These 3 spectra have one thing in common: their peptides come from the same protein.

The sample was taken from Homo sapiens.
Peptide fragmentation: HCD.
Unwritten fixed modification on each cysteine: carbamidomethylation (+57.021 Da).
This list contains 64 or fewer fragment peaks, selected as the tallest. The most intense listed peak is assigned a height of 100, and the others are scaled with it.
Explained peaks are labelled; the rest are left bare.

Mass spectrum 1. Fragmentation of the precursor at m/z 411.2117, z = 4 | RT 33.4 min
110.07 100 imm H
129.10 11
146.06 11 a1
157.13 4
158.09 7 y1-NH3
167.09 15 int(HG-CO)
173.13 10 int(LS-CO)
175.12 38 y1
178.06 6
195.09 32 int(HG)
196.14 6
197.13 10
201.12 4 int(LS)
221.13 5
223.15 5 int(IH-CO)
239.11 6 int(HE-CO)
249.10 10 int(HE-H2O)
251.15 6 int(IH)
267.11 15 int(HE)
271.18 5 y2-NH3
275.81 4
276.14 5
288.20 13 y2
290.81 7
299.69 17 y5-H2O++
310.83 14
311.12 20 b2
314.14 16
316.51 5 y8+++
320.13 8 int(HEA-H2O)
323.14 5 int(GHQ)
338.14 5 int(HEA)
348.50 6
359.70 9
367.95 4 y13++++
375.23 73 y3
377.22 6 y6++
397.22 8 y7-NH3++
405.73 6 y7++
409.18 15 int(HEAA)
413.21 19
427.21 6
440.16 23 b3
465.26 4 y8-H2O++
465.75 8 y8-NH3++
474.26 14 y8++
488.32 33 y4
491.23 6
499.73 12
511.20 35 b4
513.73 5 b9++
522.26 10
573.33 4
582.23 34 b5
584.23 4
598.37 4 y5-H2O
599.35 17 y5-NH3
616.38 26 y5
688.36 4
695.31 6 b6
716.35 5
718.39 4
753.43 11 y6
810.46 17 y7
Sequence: [Acetyl]-MHEAAIHGHQLSLR
Match probability: 0.99
Other possibilities: -

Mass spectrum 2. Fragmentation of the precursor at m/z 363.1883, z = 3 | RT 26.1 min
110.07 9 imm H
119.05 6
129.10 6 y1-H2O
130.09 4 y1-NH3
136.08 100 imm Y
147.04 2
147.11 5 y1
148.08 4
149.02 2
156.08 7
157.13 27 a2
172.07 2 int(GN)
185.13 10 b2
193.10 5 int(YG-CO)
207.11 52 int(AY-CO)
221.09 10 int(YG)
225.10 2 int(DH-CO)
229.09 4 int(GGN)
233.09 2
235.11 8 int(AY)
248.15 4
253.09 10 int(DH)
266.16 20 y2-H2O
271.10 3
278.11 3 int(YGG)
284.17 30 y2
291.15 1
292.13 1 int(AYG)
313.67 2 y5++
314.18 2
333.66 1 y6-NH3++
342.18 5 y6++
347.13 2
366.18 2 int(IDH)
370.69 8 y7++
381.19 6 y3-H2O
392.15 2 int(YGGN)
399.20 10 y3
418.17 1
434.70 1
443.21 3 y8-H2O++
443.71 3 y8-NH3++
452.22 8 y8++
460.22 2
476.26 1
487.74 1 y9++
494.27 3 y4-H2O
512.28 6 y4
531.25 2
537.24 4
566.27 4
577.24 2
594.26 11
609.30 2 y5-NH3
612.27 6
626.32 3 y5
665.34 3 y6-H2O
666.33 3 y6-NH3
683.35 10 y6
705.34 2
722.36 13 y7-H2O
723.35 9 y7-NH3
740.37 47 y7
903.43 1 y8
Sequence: IAYGGNIDHK
Match probability: 0.99
Other possibilities: -

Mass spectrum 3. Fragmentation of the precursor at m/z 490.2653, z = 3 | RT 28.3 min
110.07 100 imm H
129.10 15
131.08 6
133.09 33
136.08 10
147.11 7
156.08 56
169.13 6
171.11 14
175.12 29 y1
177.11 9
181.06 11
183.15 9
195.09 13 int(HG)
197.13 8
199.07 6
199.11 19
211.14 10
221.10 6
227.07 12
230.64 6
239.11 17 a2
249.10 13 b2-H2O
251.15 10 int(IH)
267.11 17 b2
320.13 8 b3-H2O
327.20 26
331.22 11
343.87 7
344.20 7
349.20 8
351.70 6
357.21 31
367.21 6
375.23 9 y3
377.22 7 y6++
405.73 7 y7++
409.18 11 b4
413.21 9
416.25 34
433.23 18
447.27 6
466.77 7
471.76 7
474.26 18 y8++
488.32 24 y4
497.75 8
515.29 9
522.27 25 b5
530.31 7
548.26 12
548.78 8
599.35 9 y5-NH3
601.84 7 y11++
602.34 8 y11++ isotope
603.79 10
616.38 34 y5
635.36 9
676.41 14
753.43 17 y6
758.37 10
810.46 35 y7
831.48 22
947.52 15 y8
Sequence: HEAAIHGHQLSLR
Match probability: 0.99
Other possibilities: -

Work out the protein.
Ankyrin repeat and SOCS box protein 9 (ASB9, Q96DX5).

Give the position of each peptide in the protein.
MHEAAIHGHQLSLR (40-53), HEAAIHGHQLSLR (41-53), IAYGGNIDHK (154-163).

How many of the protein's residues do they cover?
The protein has 294 residues and they cover 24 of them (8%).